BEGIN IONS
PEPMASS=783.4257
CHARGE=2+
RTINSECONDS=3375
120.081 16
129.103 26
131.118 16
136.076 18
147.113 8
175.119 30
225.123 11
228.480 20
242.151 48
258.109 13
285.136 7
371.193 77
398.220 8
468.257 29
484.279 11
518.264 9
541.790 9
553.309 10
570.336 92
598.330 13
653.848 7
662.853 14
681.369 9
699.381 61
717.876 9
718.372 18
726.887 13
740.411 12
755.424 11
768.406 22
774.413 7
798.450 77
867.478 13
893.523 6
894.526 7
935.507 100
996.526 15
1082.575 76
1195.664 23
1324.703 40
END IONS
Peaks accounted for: 935.51 (y8); 570.34 (y5); 798.45 (y7); 371.19 (b3); 1082.58 (y9); 699.38 (y6); 242.15 (b2); 1324.70 (y11); 175.12 (y1); 468.26 (y8²⁺); 1195.66 (y10); 768.41 (b6); 718.37 (y12-NH3²⁺); 120.08 (immonium F); 996.53 (b8); 662.85 (y11²⁺); 867.48 (b7); 726.89 (y12²⁺); 258.11 (int. QE); 598.33 (y10²⁺); 740.41 (a6); 484.28 (b4); 225.12 (b2-NH3); 553.31 (y5-NH3); 518.26 (int. QELF); 681.37 (y6-H2O); 541.79 (y9²⁺); 717.88 (y12-H2O²⁺); 398.22 (int. LFH); 285.14 (int. FH); 653.85 (y11-H2O²⁺)
Top candidate: IQELFHVEPGLQR
Confidence: confident
Lower-ranked matches: none found
Formula: C71H112N20O20; Calculated monoisotopic mass: 1564.8362 Da; Explained intensity: 88%; Bond coverage: 9 of 12; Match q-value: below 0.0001; Taxon: Homo sapiens

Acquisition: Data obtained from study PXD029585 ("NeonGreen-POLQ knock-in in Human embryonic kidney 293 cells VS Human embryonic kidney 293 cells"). Organism: Homo sapiens. Experimental condition: strain: HEK-293T; material: nuclear extract; extract: mNeonGreen-Trap immunoprecipitation. Protease for the digest: trypsin. Mass spectrometer Orbitrap Exploris 480, fragmentation HCD.